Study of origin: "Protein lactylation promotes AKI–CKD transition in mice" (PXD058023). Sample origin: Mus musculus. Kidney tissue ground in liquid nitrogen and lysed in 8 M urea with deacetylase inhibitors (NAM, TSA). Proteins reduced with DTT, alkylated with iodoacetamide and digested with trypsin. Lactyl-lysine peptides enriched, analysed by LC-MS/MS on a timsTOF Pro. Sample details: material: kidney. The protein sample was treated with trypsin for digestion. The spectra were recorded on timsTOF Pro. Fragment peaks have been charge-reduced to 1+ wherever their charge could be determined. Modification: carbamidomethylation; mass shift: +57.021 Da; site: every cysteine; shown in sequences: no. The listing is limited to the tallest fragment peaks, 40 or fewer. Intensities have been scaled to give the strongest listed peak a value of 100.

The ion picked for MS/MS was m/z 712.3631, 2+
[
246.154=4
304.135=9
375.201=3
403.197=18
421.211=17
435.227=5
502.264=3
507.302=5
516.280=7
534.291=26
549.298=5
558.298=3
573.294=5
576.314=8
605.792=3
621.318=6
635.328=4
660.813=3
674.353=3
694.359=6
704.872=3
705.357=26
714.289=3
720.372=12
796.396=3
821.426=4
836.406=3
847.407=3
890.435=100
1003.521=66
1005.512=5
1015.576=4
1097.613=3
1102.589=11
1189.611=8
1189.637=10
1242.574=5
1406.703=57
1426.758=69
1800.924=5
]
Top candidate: FSSVLWEEK(+72.02)AR
Chance of being right: 90%
Formula: C65H98N16O20; Calculated mass: 1422.7143 Da; Mass error: -1.9 ppm; Explained intensity: 50%; Bonds covered: 6 of 10; Protein's organism: Mus musculus
Matched peaks: y2 246.154; b4-H2O 403.197; b4 421.211; y7(2+) 502.264; b5-H2O 516.280; b5 534.291; b6 720.372; y6 890.435; y7 1003.521; y8 1102.589; y9 1189.611